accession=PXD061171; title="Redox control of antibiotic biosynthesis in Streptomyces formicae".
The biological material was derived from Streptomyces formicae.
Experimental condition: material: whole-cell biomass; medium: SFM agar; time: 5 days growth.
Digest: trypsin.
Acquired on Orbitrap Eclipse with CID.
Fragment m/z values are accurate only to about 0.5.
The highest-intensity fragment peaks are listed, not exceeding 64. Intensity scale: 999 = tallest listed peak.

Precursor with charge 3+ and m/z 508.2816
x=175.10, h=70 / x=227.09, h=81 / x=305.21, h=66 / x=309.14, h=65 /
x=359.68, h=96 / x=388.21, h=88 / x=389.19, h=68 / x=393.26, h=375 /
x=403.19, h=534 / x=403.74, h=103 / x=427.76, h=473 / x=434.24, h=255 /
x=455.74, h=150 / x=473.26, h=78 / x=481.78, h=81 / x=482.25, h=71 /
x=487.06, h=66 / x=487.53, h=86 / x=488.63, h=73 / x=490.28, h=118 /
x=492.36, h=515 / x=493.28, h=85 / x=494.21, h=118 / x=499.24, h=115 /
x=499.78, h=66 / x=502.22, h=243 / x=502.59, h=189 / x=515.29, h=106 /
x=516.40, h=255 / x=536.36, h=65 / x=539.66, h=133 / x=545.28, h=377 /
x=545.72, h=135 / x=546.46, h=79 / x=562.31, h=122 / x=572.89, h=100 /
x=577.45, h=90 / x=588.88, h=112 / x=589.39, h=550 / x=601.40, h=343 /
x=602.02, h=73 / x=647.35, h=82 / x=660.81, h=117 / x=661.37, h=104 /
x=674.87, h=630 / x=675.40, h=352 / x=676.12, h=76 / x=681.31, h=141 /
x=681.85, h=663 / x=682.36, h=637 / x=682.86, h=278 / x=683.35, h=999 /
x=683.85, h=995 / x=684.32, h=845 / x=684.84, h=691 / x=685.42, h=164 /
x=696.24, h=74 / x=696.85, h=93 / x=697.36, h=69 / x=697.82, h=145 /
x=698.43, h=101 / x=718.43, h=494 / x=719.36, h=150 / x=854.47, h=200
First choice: (tmtpro)-EQSRPELGFR
Match confidence: confident
Not ruled out: nothing close
Mods: a TMTpro tag on the N-terminus
Molecular formula: C60[13C]7H108N18[15N]2O20
Calculated monoisotopic mass: 1521.8224 Da
Precursor error: +0.4 ppm
Matched intensity: 29%
Bond coverage: 7 of 9
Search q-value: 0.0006
Taxon: Streptomyces formicae
Observed mass: 1521.823 Da
Residues whose order the peaks leave open: S3-R4, P5-E6
Peak labels: 175.10 y1, 305.21 y2-NH3, 359.68 y6++, 403.19 b4++, 434.24 b1, 492.36 y4, 493.28 y4 iso1, 502.59 parent-H2O+++, 516.40 b6++, 536.36 y9-H2O++, 545.28 y9++, 562.31 b2, 572.89 b7++, 601.40 b8++, 674.87 b9++, 718.43 y6, 719.36 y6 iso1